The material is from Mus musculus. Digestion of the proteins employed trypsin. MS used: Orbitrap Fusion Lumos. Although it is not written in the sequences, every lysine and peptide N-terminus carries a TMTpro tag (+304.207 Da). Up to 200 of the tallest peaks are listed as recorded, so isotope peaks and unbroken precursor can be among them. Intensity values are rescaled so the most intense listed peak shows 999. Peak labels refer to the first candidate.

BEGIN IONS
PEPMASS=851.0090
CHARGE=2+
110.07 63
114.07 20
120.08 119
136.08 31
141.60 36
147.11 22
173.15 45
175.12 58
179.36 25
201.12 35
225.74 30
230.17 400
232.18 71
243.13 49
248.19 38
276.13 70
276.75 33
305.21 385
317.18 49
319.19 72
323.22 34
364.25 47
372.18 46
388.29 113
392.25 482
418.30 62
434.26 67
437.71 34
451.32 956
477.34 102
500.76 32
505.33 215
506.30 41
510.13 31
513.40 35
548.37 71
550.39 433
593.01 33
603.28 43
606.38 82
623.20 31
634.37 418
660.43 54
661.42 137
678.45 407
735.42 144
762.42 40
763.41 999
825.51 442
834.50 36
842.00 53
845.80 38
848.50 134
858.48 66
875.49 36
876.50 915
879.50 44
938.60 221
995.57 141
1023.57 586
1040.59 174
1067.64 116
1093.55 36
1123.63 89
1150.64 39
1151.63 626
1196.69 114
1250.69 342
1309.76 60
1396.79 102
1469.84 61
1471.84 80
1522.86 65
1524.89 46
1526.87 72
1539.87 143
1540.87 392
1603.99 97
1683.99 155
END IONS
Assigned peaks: y(1) (451.32), y(2) (550.39), y(3) (678.45), y(4) (825.51), y(5) (938.60), y(6) (1067.64), y(7) (1196.69), y(8) (1309.76), b(1) (392.25), b(2) (505.33), b(3) (634.37), b(4) (763.41), b(5) (876.50), b(6) (1023.57), b(7) (1151.63), b(8) (1250.69), y(3)-H2O (660.43), y(3)-NH3 (661.42), b(5)-H2O (858.48), a(1) (364.25), a(2) (477.34), a(3) (606.38), a(4) (735.42), a(5) (848.50), a(6) (995.57), a(7) (1123.63), precursor-H2O²⁺ (842.00), internal-LE (243.13), internal-FQ (276.13), internal-LEE (372.18), imm(F) (120.08), whole tag (305.21)
Candidate: SLEELFQVK
Estimated confidence: near certain, 99%
Chemical formula: C66[13C]14H131N13[15N]4O22; Theoretical neutral mass: 1700.0006 Da; Mass error: +1.7 ppm; Cleavages seen: 8 of 8; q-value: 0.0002; From protein: Cingulin-like protein 1 (Cgnl1, Q6AW69); Residues: 678-686; Organism: Mus musculus; Observed mass: 1700.003 Da; Order taken from the database: none